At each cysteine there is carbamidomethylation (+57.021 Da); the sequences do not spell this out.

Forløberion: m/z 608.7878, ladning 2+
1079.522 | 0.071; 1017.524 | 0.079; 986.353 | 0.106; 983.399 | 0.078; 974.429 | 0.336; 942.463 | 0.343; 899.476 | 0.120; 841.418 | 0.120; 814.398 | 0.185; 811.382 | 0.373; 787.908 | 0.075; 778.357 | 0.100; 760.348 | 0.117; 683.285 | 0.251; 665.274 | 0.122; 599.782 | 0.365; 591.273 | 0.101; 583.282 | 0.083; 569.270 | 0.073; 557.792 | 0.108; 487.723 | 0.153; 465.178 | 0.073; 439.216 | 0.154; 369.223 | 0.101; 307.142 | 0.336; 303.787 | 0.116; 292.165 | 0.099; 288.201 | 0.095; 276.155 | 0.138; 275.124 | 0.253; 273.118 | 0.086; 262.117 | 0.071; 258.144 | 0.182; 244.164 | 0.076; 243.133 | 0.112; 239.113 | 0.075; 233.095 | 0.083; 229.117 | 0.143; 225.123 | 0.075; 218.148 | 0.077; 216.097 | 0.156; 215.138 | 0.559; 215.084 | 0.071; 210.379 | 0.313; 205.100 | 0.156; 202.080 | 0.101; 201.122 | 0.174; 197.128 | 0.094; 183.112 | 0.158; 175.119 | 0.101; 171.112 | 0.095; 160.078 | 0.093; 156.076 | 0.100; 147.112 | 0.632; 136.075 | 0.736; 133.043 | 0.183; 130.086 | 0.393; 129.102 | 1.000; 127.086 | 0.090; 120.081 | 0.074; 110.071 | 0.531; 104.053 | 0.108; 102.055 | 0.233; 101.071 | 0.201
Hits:
1. ELYKEDYEK [0.99]
Formula: C55H81N11O20
Calculated monoisotopic mass: 1215.5659 Da
Precursor error: -4.0 ppm
Share of listed intensity explained: 51%
Backbone bonds with an ion: 6 of 8
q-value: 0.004
Protein: Glucosidase 2 subunit beta (LOC116287952, A0A6P8HD93)
Position in protein: 129-137
Observed mass: 1215.561 Da
Stretches of unproven order: E1-L2, E5-D6
Peak assignments:
1079.522 | 0.071 "unassigned"; 1017.524 | 0.079 "unassigned"; 986.353 | 0.106 "unassigned"; 983.399 | 0.078 "unassigned"; 974.429 | 0.336 "y7"; 942.463 | 0.343 "unassigned"; 899.476 | 0.120 "unassigned"; 841.418 | 0.120 "unassigned"; 814.398 | 0.185 "unassigned"; 811.382 | 0.373 "y6"; 787.908 | 0.075 "unassigned"; 778.357 | 0.100 "b6"; 760.348 | 0.117 "b6-H2O"; 683.285 | 0.251 "y5"; 665.274 | 0.122 "y5-H2O"; 599.782 | 0.365 "precursor-H2O(2+)"; 591.273 | 0.101 "unassigned"; 583.282 | 0.083 "unassigned"; 569.270 | 0.073 "unassigned"; 557.792 | 0.108 "unassigned"; 487.723 | 0.153 "y7(2+)"; 465.178 | 0.073 "unassigned"; 439.216 | 0.154 "y3"; 369.223 | 0.101 "unassigned"; 307.142 | 0.336 "unassigned"; 303.787 | 0.116 "unassigned"; 292.165 | 0.099 "internal-YK"; 288.201 | 0.095 "unassigned"; 276.155 | 0.138 "y2"; 275.124 | 0.253 "unassigned"; 273.118 | 0.086 "unassigned"; 262.117 | 0.071 "unassigned"; 258.144 | 0.182 "y2-H2O"; 244.164 | 0.076 "unassigned"; 243.133 | 0.112 "b2"; 239.113 | 0.075 "unassigned"; 233.095 | 0.083 "unassigned"; 229.117 | 0.143 "unassigned"; 225.123 | 0.075 "b2-H2O"; 218.148 | 0.077 "unassigned"; 216.097 | 0.156 "unassigned"; 215.138 | 0.559 "a2"; 215.084 | 0.071 "unassigned"; 210.379 | 0.313 "unassigned"; 205.100 | 0.156 "unassigned"; 202.080 | 0.101 "unassigned"; 201.122 | 0.174 "unassigned"; 197.128 | 0.094 "unassigned"; 183.112 | 0.158 "unassigned"; 175.119 | 0.101 "unassigned"; 171.112 | 0.095 "unassigned"; 160.078 | 0.093 "unassigned"; 156.076 | 0.100 "unassigned"; 147.112 | 0.632 "y1"; 136.075 | 0.736 "Imm-Y"; 133.043 | 0.183 "unassigned"; 130.086 | 0.393 "y1-NH3"; 129.102 | 1.000 "y1-H2O"; 127.086 | 0.090 "unassigned"; 120.081 | 0.074 "unassigned"; 110.071 | 0.531 "unassigned"; 104.053 | 0.108 "unassigned"; 102.055 | 0.233 "a1"; 101.071 | 0.201 "unassigned"

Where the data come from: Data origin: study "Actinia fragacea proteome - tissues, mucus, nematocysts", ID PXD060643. Sample organism: Actinia fragacea. The sample: extract: SDT buffer protein extract, trypsin digest. Digestion was done with trypsin. Instrument = Q Exactive HF; fragmentation = HCD.